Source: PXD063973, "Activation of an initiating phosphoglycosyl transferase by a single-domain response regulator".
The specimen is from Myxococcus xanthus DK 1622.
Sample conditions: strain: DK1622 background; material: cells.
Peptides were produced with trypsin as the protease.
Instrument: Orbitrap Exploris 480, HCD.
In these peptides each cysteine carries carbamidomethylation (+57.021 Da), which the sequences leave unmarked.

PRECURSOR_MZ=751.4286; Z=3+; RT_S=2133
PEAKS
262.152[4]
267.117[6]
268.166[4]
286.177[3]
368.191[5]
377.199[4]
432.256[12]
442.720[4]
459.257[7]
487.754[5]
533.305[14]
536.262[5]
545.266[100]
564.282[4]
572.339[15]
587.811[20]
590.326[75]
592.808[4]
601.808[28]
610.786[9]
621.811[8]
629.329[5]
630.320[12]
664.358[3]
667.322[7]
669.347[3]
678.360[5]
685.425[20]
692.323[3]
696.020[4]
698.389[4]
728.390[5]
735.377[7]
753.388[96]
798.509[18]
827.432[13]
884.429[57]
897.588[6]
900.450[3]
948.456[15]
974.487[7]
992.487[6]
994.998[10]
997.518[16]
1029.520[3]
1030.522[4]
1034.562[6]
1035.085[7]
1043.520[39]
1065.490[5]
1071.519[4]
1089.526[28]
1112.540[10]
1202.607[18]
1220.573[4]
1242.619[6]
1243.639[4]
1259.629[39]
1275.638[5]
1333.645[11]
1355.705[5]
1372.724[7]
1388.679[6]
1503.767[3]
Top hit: IATLNDLKEEDLVIILSQPK
Conf.: 90%
Elemental formula: C101H174N24O33
Calculated monoisotopic mass: 2251.2675 Da
Precursor error: -1.6 ppm
Matched intensity: 11%
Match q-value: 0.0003
From protein: ATP-dependent Clp protease ATP-binding subunit ClpX (clpX, Q1D541)
Precursor neutral mass: 2251.264 Da
Termini: one end was not made by the enzyme
Annotation: 459.257: y4; 572.339: y5; 685.425: y6; 798.509: y7; 897.588: y8; 286.177: b3; 1242.619: b11; 621.811: b11++; 1355.705: b12; 678.360: b12++; 268.166: b3-H2O; 669.347: b12-H2O++